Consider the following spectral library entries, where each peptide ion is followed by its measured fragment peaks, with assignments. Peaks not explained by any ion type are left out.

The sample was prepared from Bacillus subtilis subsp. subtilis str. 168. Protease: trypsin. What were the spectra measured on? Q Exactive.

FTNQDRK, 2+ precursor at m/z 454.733
101.071|0.010 immonium Q
120.081|1.000 immonium F
129.102|0.021 y1-H2O
130.086|0.013 y1-NH3
147.113|0.016 y1
198.088|0.012 internal TN-H2O
216.098|0.026 internal TN
221.129|0.302 a2
231.113|0.040 b2-H2O
243.109|0.020 internal NQ
249.124|0.087 b2
286.188|0.016 y2-NH3
303.214|0.140 y2
322.163|0.010 y5-NH3 2+
330.676|0.026 y5 2+
345.157|0.010 b3-H2O
372.194|0.023 y6-H2O 2+
372.686|0.014 y6-NH3 2+
514.237|0.012 internal NQDR
529.275|0.021 y4-NH3
546.301|0.107 y4
642.335|0.012 y5-H2O
643.317|0.082 y5-NH3
660.343|0.348 y5
743.377|0.014 y6-H2O
744.367|0.045 y6-NH3
761.390|0.294 y6
Confidence: 0.99

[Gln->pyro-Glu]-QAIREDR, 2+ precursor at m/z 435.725
112.087|0.181 immonium R-NH3
155.081|0.080 a2
158.093|0.147 y1-NH3
175.119|1.000 y1
290.146|0.369 y2
419.187|0.156 y3
452.260|0.066 b4
553.310|0.051 a5
558.263|0.267 y4-NH3
581.304|0.173 b5
696.329|0.271 b6
Confidence: 0.98

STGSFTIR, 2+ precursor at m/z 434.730
120.081|0.122 immonium F
131.081|0.025 internal TG-CO
141.066|0.027 internal TG-H2O
145.061|0.031 internal GS
158.092|0.025 y1-NH3
159.076|0.038 internal TG
161.092|0.482 a2
171.077|0.141 b2-H2O
175.119|0.306 y1
187.144|0.043 internal TI-CO
189.087|0.270 b2
207.114|0.017 internal SF-CO
215.139|0.041 internal TI
228.098|0.093 b3-H2O
235.107|0.013 internal SF
271.177|0.036 y2-NH3
288.203|0.067 y2
371.239|0.015 y3-H2O
372.222|0.032 y3-NH3
389.251|0.146 y3
393.177|0.024 internal TGSF
425.723|0.030 p-H2O 2+
536.319|0.186 y4
623.355|0.180 y5
680.374|1.000 y6
Confidence: 0.99

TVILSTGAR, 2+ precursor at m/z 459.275
158.092|0.024 y1-NH3
173.128|1.000 a2
175.118|0.069 y1
185.163|0.013 internal VI-CO
199.180|0.118 internal IL-CO
201.123|0.414 b2
213.160|0.013 internal VI
227.175|0.044 internal IL
296.196|0.028 b3-H2O
303.178|0.020 y3
314.207|0.062 b3
404.225|0.041 y4
491.257|0.312 y5
604.340|0.277 y6
699.413|0.018 y7-H2O
717.425|0.471 y7
Confidence: 0.99